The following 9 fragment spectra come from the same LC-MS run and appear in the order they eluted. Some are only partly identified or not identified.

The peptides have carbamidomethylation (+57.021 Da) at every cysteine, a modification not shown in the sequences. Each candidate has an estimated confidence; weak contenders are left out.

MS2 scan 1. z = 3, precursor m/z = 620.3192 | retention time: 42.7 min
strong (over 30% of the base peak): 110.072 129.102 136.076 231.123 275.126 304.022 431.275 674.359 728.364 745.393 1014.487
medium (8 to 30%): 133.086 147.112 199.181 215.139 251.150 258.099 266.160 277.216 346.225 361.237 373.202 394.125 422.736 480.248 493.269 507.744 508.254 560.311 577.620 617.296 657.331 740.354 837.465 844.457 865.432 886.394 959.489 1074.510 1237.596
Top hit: KHLLEYDDVANEQRK selected as M+1 (confident, 99%)
Theoretical neutral mass: 1856.9381 Da
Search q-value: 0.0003
Organism: Helicobacter cinaedi
Identified fragments:
110.072: H immonium
129.102: y1-H2O+
136.076: Y immonium
147.112: y1+
251.150: int(HL)
266.160: b2+
361.237: b3-H2O+
373.202: y6++
394.125: int(YDD)
422.736: y7++
431.275: y3+
480.248: y8++
507.744: b8++
560.311: y4+
657.331: y5-NH3+
674.359: y5+
728.364: y6-NH3+
740.354: y12++
745.393: y6+
844.457: y7+
865.432: y14++
959.489: y8+
1014.487: b8+
1074.510: y9+
1237.596: y10+

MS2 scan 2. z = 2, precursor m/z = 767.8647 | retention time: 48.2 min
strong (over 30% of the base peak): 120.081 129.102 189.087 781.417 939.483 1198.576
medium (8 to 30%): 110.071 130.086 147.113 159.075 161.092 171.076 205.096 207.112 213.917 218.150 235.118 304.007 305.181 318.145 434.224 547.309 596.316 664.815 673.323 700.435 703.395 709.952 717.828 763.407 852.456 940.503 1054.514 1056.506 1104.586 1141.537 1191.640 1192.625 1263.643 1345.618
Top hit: TSFGSDSAPHLESAK selected as M+1 (confident, 99%)
Theoretical neutral mass: 1532.7107 Da
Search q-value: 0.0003
Organism: Helicobacter cinaedi
Identified fragments:
110.071: H immonium
120.081: F immonium
129.102: y1-H2O+
130.086: y1-NH3+
147.113: y1+
159.075: int(SA)
161.092: a2+
171.076: b2-H2O+
189.087: b2+
205.096: int(FG)
218.150: y2+
235.118: int(PH)
305.181: y3+
318.145: b3-H2O+
434.224: y4+
547.309: y5+
664.815: y13-NH3++
673.323: y13++
763.407: y7-H2O+
781.417: y7+
852.456: y8+
939.483: y9+
1054.514: y10+
1141.537: y11+
1198.576: y12+
1345.618: y13+

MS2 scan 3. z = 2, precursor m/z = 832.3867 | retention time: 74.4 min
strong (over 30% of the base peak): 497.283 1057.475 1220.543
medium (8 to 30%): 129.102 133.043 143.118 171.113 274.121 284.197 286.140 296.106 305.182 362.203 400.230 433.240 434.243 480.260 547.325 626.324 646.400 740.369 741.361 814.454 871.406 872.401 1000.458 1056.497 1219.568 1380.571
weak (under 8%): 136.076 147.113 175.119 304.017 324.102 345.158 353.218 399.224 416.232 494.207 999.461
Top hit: VALCYGQMN(+0.98)EPPGAR (likely, 65%); VALCYGQ(+0.98)MNEPPGAR (unlikely, 15%)
Localization is not certain.
Identified fragments (best match):
133.043: C(cam) immonium
136.076: Y immonium
143.118: a2+
171.113: b2+
175.119: y1+
274.121: int(LC)
284.197: b3+
296.106: int(CY-CO)
324.102: int(CY)
345.158: int(ALC)
400.230: y4+
480.260: y5-NH3+
494.207: int(LCYG)
497.283: y5+
626.324: y6+
741.361: y7+
872.401: y8+
1000.458: y9+
1057.475: y10+
1220.543: y11+
1380.571: y12+

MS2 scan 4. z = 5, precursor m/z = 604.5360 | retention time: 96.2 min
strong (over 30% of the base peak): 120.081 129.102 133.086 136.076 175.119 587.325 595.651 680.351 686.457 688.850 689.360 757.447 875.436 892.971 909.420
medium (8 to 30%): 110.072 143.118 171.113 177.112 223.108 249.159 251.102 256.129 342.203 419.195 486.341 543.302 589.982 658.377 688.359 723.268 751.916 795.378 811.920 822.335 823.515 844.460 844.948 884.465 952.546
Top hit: LTSKVEVISYIPGEGHNLQEHSIVLVR selected as M+1 (probable, 90%)
Theoretical neutral mass: 3016.6346 Da
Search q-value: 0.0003
Organism: Helicobacter cinaedi
Identified fragments:
110.072: H immonium
136.076: Y immonium
175.119: y1+
223.108: int(SY-CO)
251.102: int(SY)
342.203: int(EVI)
486.341: y4+
595.651: y16+++
658.377: b6+
686.457: y6+
757.447: b7+
823.515: y7+
884.465: y16-NH3++
892.971: y16++

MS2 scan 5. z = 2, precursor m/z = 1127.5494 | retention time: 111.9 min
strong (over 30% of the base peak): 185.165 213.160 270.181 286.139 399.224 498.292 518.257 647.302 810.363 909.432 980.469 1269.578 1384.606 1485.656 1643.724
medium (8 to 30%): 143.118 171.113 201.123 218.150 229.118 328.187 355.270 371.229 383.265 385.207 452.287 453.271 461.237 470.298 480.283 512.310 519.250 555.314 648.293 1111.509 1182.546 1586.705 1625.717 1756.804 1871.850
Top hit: VIGIDLGTTN(+0.98)SAMAVYEGNEAK (confident, 99%)
Theoretical neutral mass: 2253.0835 Da
Precursor mass error: +0.3 ppm
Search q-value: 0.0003
Organism: Helicobacter cinaedi
Identified fragments:
143.118: int(IG-CO)
171.113: int(IG)
185.165: a2+
201.123: y2-NH3+
213.160: b2+
218.150: y2+
229.118: int(ID)
270.181: b3+
286.139: int(GID)
355.270: a4+
383.265: b4+
399.224: int(IGID)
461.237: y4+
470.298: a5+
480.283: b5-H2O+
498.292: b5+
518.257: y5+
647.302: y6+
810.363: y7+
909.432: y8+
980.469: y9+
1111.509: y10+
1182.546: y11+
1269.578: y12+
1384.606: y13+
1485.656: y14+
1586.705: y15+
1625.717: y16-H2O+
1643.724: y16+
1756.804: y17+

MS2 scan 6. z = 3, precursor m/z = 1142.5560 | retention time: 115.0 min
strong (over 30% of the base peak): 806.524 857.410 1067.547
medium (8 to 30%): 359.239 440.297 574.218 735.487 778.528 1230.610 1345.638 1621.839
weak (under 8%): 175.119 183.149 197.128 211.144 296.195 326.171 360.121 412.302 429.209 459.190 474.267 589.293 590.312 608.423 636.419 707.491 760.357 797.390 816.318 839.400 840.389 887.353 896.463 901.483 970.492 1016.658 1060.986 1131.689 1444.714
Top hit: RLGIPVVAPLDTNCDPDM(+15.99)VDYPIPGNDDAIR selected as M+1 (confident, 99%)
Theoretical neutral mass: 3423.6439 Da
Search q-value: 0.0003
Organism: Helicobacter cinaedi
Identified fragments:
175.119: y1+
183.149: int(IP-CO)
197.128: int(PV)
211.144: int(IP)
296.195: int(PVV)
326.171: int(PLD)
359.239: y3+
360.121: int(PDM(+15.99))
412.302: a4+
429.209: y8++
440.297: b4+
459.190: int(PDM(+15.99)V)
474.267: y4+
574.218: int(PDM(+15.99)VD)
589.293: y5+
608.423: a6+
636.419: b6+
707.491: a7+
735.487: b7+
760.357: y7+
778.528: a8+
806.524: b8+
839.400: y8-H2O+
840.389: y8-NH3+
857.410: y8+
970.492: y9+
1016.658: b10+
1067.547: y10+
1131.689: b11+
1230.610: y11+
1345.638: y12+
1444.714: y13+
1621.839: b15+

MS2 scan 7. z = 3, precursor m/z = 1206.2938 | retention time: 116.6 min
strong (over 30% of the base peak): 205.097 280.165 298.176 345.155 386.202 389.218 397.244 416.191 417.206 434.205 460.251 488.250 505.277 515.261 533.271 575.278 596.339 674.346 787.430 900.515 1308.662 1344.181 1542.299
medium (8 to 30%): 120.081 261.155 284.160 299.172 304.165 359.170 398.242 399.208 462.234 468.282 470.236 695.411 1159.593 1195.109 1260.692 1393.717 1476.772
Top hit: FGVSAAPTVVAGAVAGGGAAAAEEKTDFNVILVDAGANK selected as M+1 (probable, 90%)
Theoretical neutral mass: 3614.8580 Da
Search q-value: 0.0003
Organism: Helicobacter cinaedi
Identified fragments:
120.081: F immonium
205.097: b2+
261.155: y2+
280.165: int(PTV-H2O)
298.176: int(PTV)
299.172: int(VAGA)
304.165: b3+
389.218: y4+
397.244: int(PTVV)
460.251: y5+
462.234: b5+
468.282: int(PTVVA)
505.277: a6+
515.261: b6-H2O+
533.271: b6+
575.278: y6+
674.346: y7+
787.430: y8+
900.515: y9+
1159.593: y24++
1195.109: y25++
1260.692: y12+
1308.662: y28++
1344.181: y29++
1393.717: y30++
1476.772: y14+
1542.299: y33++

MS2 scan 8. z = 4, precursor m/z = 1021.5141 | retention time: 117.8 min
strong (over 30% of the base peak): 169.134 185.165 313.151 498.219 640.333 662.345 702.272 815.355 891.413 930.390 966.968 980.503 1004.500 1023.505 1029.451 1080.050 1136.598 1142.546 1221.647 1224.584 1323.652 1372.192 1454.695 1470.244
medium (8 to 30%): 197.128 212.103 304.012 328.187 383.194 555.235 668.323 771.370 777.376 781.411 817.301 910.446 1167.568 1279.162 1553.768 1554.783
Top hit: IVDPNTMEELPVGEDGLILIGGHQVMVGYLNDEEKTR selected as M+2 (confident, 99%)
Theoretical neutral mass: 4080.0184 Da
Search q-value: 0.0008
Identified fragments:
169.134: int(PV-CO)
185.165: a2+
197.128: int(PV)
212.103: int(PN)
313.151: int(PNT)
328.187: b3+
383.194: int(PVGE)
498.219: int(PVGED)
640.333: b6+
662.345: y5+
702.272: int(PNTMEE)
771.370: b7+
777.376: y6+
891.413: y7+
966.968: y17++
980.503: y27+++
1004.500: y8+
1023.505: y18++
1029.451: b9+
1080.050: y19++
1136.598: y20++
1142.546: b10+
1167.568: y9+
1221.647: y22++
1224.584: y10+
1279.162: y23++
1323.652: y11+
1372.192: y25++
1454.695: y12+
1470.244: y27++
1553.768: y13+
1554.783: y13+ M+1

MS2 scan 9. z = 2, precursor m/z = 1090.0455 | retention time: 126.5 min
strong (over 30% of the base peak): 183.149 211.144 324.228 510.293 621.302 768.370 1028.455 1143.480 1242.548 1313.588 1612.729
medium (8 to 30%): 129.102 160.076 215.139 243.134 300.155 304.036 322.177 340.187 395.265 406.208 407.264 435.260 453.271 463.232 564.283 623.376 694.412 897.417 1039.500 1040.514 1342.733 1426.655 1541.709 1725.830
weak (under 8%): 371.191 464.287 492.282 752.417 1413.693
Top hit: EIPIIADLAVDMEFGTGCVK selected as M+1 (confident, 99%)
Theoretical neutral mass: 2177.0748 Da
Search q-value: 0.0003
Organism: Helicobacter cinaedi
Identified fragments:
129.102: y1-H2O+
183.149: int(IP-CO)
211.144: int(IP)
215.139: a2+
243.134: b2+
300.155: int(IAD)
322.177: b3-H2O+
324.228: int(IPI)
340.187: b3+
371.191: int(ADLA)
395.265: int(PIIA)
406.208: y3+
435.260: b4-H2O+
453.271: b4+
463.232: y4+
510.293: int(PIIAD)
564.283: y5+
621.302: y6+
623.376: int(PIIADL)
752.417: b7+
768.370: y7+
897.417: y8+
1028.455: y9+
1143.480: y10+
1242.548: y11+
1313.588: y12+
1426.655: y13+
1541.709: y14+
1612.729: y15+
1725.830: y16+

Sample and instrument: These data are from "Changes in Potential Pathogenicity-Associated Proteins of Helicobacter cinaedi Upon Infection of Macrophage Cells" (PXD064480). The origin of the sample is Helicobacter cinaedi CCUG 18818 = ATCC BAA-847. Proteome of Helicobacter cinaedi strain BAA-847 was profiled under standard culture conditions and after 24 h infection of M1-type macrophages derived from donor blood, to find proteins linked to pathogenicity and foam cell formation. Bacterial cells lysed in SDS/urea, reduced with DTT, alkylated with iodoacetamide, trypsin digested, StageTip desalted; nanoLC on 50 cm C18 column, Q Exactive HF-X DDA top-15 HCD; Mascot and X! Tandem search. Sample details: strain: ATCC BAA-847. The protease used was trypsin.